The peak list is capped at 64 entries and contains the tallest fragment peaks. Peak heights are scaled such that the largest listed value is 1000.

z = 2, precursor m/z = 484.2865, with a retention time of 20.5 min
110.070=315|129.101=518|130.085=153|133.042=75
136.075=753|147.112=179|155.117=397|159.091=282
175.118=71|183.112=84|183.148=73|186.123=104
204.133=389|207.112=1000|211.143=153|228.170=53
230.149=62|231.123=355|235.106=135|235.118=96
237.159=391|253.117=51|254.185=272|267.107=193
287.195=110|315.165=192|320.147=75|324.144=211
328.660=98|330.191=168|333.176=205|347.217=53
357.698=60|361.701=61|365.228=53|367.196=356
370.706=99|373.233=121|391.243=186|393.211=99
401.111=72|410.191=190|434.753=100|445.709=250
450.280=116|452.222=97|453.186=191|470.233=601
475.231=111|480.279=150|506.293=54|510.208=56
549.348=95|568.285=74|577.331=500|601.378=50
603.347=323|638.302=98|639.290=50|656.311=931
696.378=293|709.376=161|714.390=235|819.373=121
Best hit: [Delta:H(2)C(2)]-VKHPLYGK - low
Precursor neutral mass: 966.558 Da
Interpreted peaks: {"110.070": "Imm-H", "129.101": "y1-H2O", "130.085": "y1-NH3", "136.075": "Imm-Y", "147.112": "y1", "186.123": "y2-H2O", "204.133": "y2", "237.159": "b2-NH3", "254.185": "b2", "357.698": "y6 2+", "367.196": "y3", "373.233": "b3-H2O", "391.243": "b3", "480.279": "y4", "577.331": "y5", "601.378": "b5", "714.390": "y6"}

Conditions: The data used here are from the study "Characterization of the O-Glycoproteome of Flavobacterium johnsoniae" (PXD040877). Sample from Flavobacterium johnsoniae UW101. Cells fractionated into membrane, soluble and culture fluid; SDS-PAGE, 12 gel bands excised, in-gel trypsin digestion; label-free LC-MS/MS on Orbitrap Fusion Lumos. enzyme=trypsin. Spectra from Orbitrap Fusion Lumos.